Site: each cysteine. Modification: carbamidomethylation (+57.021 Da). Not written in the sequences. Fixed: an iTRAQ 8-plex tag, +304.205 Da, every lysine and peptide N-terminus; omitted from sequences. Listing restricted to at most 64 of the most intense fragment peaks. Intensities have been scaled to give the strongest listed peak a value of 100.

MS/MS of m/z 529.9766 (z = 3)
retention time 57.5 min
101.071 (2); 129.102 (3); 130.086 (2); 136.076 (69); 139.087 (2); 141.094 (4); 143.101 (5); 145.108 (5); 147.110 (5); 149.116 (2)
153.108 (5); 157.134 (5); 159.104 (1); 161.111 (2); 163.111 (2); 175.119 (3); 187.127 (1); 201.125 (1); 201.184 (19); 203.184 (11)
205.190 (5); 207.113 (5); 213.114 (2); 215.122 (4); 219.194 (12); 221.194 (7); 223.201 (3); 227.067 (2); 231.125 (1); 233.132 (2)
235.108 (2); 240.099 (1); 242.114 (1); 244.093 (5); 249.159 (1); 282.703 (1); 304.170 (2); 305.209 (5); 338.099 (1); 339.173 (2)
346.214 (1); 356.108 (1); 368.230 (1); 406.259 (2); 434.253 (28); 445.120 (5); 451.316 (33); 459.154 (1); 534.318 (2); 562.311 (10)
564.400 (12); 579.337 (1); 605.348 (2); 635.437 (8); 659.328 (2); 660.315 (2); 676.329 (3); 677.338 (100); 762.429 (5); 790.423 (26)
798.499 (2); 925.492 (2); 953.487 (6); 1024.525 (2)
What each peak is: 451.316: y1+, 564.400: y2+, 282.703: y2++, 635.437: y3+, 798.499: y4+, 434.253: b1+, 562.311: b2+, 677.338: b3+, 790.423: b4+, 953.487: b5+, 1024.525: b6+, 659.328: b3-H2O+, 660.315: b3-NH3+, 406.259: a1+, 534.318: a2+, 762.429: a4+, 925.492: a5+, 207.113: internal YA-CO, 235.108: internal YA, 244.093: internal QD, 101.071: Imm-Q, 136.076: Imm-Y, 305.209: tag ion
Peptide: EQDLYALK (0.99)
Molecular formula: C58[13C]14H118N16[15N]2O21; Bonds covered: 7 of 7; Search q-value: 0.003

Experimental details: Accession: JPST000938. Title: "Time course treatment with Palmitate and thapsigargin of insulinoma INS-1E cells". Material from Rattus rattus was analysed. The sample: material: INS-1E insulinoma cells; strain: INS-1E. Proteins were digested with trypsin. The peptide ions were fragmented by HCD; the mass spectrometer was LTQ Orbitrap Velos.